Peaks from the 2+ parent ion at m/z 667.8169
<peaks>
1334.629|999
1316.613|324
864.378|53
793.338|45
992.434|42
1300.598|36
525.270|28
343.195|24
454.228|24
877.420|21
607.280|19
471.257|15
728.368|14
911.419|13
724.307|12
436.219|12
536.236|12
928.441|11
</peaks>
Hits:
  QK(+86.04)QAADAEMEK - very likely, 85%
Mods: hydroxyisobutyrylation on K2
Error: +0.6 ppm
Intensity explained: 76%
Backbone bonds with an ion: 6 of 10
Source protein: Plectin (Plec, Q9QXS1)
Location: 2304-2314
Stretches of unproven order: Q1-K2, A5-D6, M9-K11
Explained peaks: 343.195 [b2]; 454.228 [b3-NH3]; 471.257 [b3]; 525.270 [b4-NH3]; 536.236 [y4]; 607.280 [y5]; 728.368 [b6]; 793.338 [y7]; 864.378 [y8]; 911.419 [b8-NH3]; 928.441 [b8]; 992.434 [y9]; 1334.629 [prec]

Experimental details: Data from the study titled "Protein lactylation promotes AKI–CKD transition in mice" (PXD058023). The sample under study is from Mus musculus. Sample details: material: kidney. Cleaved with trypsin. Instrument | timsTOF Pro. Fragments with a clear isotope pattern were recalculated as singly charged ions.